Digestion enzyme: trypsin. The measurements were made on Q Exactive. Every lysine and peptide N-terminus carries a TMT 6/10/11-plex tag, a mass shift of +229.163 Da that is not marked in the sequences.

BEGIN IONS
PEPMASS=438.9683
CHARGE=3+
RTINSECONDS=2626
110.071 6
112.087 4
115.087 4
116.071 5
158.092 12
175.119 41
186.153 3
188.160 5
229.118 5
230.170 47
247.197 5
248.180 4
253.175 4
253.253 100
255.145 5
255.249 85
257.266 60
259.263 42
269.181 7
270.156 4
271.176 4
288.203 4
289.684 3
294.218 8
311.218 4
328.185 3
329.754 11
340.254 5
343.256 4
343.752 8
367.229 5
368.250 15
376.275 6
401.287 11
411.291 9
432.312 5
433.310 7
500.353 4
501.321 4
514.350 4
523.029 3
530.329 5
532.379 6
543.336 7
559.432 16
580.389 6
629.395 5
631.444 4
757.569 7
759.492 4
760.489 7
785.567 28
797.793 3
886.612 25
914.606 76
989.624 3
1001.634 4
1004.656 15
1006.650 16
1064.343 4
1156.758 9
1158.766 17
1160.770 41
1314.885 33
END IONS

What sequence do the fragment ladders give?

Precursor: m/z 438.9683; charge: 3+; neutral mass: 1313.883 Da.

y ladder, starting at 19.018 for water plus a proton, read from the C-terminus:
y1 175.119: +156.101 = R
y2 288.203: +113.084 = L/I
y3 401.287: +113.084 = L/I
y4 530.329: +129.042 = E
y5 629.395: +99.066 = V
From: last y ion; to: whole peptide (MH+); difference: 685.50 = a gap that fits K(+229.16) + V, after taking off the terminal +229.16 (order open)

b series, N-terminal residue first, counted from a proton (1.007):
b? 785.567: +784.560 = a gap of unknown composition
b? 914.606: +129.039 = E
Between the last b ion and the whole peptide (MH+ - H2O): 382.27 = a gap of unknown composition

Result: [gap 685.50]VELLR, incomplete where a mass is shown. L stands for leucine or isoleucine, which have the same mass.

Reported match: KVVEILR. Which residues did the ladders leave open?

The gap of 685.50 is [TMT6plex]-K[TMT6plex]V, calculated 685.489.
Its calculated mass is 1313.880 Da, and the precursor gives 1313.883.

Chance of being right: 99%
Annotation: {"914.606": "b4", "230.170": "cleaved tag", "175.119": "y1", "1314.885": "prec", "785.567": "b3", "886.612": "a4", "559.432": "a1", "158.092": "y1-17", "401.287": "y3", "294.218": "b1^2", "343.752": "b2^2", "757.569": "a3", "530.329": "y4", "629.395": "y5", "514.350": "b5^2", "271.176": "y2-17", "112.087": "imm R-17", "288.203": "y2", "328.185": "internal VVE"}